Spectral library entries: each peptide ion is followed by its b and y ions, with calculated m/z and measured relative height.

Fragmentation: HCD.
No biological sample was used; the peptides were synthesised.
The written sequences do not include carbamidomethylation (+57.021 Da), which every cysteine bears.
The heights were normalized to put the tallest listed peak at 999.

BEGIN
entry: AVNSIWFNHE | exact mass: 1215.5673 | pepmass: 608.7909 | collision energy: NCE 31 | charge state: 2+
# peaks
* 148.0604 -> 32 [y(1)]
* 171.1128 -> 454 [b(2)]
* 285.1194 -> 338 [y(2)]
* 285.1557 -> 207 [b(3)]
* 366.6586 -> 19 [y(5) 2+]
* 372.1878 -> 230 [b(4)]
* 399.1623 -> 332 [y(3)]
* 423.2007 -> 19 [y(6) 2+]
* 485.2718 -> 22 [b(5)]
* 523.7382 -> 7 [y(8) 2+]
* 546.2307 -> 378 [y(4)]
* 573.2723 -> 4 [y(9) 2+]
* 671.3511 -> 19 [b(6)]
* 732.3100 -> 999 [y(5)]
* 845.3940 -> 198 [y(6)]
* 932.4261 -> 196 [y(7)]
* 1046.4690 -> 375 [y(8)]
END

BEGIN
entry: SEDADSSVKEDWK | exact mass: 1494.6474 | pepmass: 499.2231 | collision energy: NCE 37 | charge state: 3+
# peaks
* 147.1128 -> 874 [y(1)]
* 217.0819 -> 500 [b(2)]
* 332.1089 -> 98 [b(3)]
* 333.1921 -> 999 [y(2)]
* 402.7162 -> 90 [y(6) 2+]
* 448.2191 -> 140 [y(3)]
* 489.7482 -> 175 [y(8) 2+]
* 547.2617 -> 190 [y(9) 2+]
* 577.2617 -> 250 [y(4)]
* 582.7802 -> 114 [y(10) 2+]
* 640.2937 -> 143 [y(11) 2+]
* 705.3566 -> 399 [y(5)]
* 804.4250 -> 224 [y(6)]
* 891.4570 -> 167 [y(7)]
* 978.4891 -> 126 [y(8)]
* 1093.5160 -> 130 [y(9)]
END

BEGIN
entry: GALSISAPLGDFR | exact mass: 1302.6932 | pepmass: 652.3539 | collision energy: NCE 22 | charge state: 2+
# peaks
* 129.0659 -> 5 [b(2)]
* 175.1190 -> 8 [y(1)]
* 242.1499 -> 110 [b(3)]
* 322.1874 -> 67 [y(2)]
* 329.1819 -> 189 [b(4)]
* 352.6899 -> 7 [y(6) 2+]
* 388.2085 -> 4 [y(7) 2+]
* 431.7245 -> 5 [y(8) 2+]
* 437.2143 -> 10 [y(3)]
* 442.2660 -> 132 [b(5)]
* 488.2665 -> 22 [y(9) 2+]
* 494.2358 -> 38 [y(4)]
* 529.2980 -> 63 [b(6)]
* 531.7825 -> 56 [y(10) 2+]
* 588.3246 -> 72 [y(11) 2+]
* 600.3351 -> 96 [b(7)]
* 607.3198 -> 11 [y(5)]
* 623.8431 -> 4 [y(12) 2+]
* 697.3879 -> 5 [b(8)]
* 704.3726 -> 770 [y(6)]
* 775.4097 -> 306 [y(7)]
* 810.4720 -> 8 [b(9)]
* 862.4418 -> 999 [y(8)]
* 867.4935 -> 3 [b(10)]
* 975.5258 -> 181 [y(9)]
* 982.5204 -> 14 [b(11)]
* 1062.5579 -> 171 [y(10)]
* 1129.5887 -> 3 [b(12)]
* 1175.6418 -> 5 [y(11)]
END

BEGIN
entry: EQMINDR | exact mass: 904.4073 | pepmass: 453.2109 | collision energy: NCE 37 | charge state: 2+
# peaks
* 175.1190 -> 845 [y(1)]
* 258.1085 -> 144 [b(2)]
* 259.1401 -> 16 [y(4) 2+]
* 290.1459 -> 191 [y(2)]
* 389.1489 -> 7 [b(3)]
* 404.1888 -> 999 [y(3)]
* 517.2729 -> 867 [y(4)]
* 648.3134 -> 956 [y(5)]
* 776.3719 -> 25 [y(6)]
END

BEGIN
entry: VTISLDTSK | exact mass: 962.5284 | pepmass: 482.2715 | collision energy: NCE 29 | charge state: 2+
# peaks
* 147.1128 -> 20 [y(1)]
* 201.1234 -> 412 [b(2)]
* 234.1448 -> 44 [y(2)]
* 314.2074 -> 3 [b(3)]
* 335.1925 -> 130 [y(3)]
* 382.2134 -> 43 [y(7) 2+]
* 401.2395 -> 12 [b(4)]
* 432.7373 -> 14 [y(8) 2+]
* 450.2195 -> 107 [y(4)]
* 563.3035 -> 153 [y(5)]
* 650.3356 -> 853 [y(6)]
* 763.4196 -> 999 [y(7)]
* 864.4673 -> 427 [y(8)]
END